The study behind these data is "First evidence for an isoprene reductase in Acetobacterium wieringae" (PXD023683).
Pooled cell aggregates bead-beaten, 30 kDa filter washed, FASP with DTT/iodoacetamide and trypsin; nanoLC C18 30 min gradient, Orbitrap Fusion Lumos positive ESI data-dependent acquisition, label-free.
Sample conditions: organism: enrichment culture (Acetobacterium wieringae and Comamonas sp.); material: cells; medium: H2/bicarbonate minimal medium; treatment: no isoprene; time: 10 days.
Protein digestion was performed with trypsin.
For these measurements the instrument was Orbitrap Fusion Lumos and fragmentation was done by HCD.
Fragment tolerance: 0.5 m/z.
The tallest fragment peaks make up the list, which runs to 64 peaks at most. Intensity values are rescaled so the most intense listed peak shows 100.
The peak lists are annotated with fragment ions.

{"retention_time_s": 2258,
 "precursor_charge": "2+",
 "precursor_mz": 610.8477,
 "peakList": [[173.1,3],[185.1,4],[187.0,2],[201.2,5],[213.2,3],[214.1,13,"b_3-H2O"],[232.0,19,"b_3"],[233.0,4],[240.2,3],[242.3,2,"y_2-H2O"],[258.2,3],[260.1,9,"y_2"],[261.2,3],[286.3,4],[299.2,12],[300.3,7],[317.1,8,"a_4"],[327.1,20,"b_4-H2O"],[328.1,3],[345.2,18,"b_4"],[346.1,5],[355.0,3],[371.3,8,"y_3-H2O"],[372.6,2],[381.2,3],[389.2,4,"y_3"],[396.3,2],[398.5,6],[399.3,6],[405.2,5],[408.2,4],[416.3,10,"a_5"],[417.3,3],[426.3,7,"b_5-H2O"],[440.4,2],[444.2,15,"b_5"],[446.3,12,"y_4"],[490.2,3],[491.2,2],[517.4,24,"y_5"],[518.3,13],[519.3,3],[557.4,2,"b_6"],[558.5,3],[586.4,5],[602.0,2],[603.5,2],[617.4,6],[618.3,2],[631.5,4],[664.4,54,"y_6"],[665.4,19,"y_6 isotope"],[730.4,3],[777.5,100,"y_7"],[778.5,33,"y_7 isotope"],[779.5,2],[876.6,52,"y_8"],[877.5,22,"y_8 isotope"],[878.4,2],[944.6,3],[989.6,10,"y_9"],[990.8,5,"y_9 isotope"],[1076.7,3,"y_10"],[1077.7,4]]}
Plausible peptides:
  SGSLVIFAGELK (prob. 0.99)
Chemical formula: C56H93N13O17; Backbone bonds with an ion: 9 of 11; Order taken from the database: S1-G2, L11-K12